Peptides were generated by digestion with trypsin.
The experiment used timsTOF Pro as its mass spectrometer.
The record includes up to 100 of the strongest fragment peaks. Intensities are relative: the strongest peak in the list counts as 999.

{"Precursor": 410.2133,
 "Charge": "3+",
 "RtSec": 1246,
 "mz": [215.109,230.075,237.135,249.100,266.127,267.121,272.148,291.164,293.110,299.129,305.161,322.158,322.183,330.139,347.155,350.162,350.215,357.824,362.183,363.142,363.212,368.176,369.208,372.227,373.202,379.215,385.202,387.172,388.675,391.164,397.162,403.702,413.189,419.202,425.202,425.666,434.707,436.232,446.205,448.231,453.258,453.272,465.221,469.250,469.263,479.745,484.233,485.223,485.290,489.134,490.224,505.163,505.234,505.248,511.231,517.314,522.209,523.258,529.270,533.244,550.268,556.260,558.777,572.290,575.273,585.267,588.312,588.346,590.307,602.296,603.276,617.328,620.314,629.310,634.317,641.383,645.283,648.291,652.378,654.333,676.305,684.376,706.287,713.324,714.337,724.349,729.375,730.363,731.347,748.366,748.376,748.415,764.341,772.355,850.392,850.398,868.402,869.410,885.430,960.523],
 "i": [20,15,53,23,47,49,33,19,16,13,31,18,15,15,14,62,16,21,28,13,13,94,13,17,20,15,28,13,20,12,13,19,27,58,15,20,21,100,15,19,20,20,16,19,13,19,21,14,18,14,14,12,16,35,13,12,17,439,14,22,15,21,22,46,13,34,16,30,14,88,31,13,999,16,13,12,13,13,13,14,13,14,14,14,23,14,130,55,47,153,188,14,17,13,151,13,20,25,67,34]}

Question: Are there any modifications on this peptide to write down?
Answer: No modification to report.

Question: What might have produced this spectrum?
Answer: IMVHQPSGGFR
Confidence in the match: 0.99

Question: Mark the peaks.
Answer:
  322.18 y2
  379.22 y3
  436.23 y4
  523.26 y5
  620.31 y6
  748.38 y7
  885.43 y8
  305.16 b5++
  362.18 y3-NH3
  419.20 y4-NH3
  505.25 y5-H2O
  602.30 y6-H2O
  730.36 y7-H2O
  731.35 y7-NH3
  868.40 y8-NH3
  434.71 y8-NH3++
  484.23 y9-NH3++
  237.14 internal VH
  368.18 internal MVH
  446.21 internal PSGGF

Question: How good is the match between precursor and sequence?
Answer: The expected m/z is 410.2134, making the error -0.2 ppm.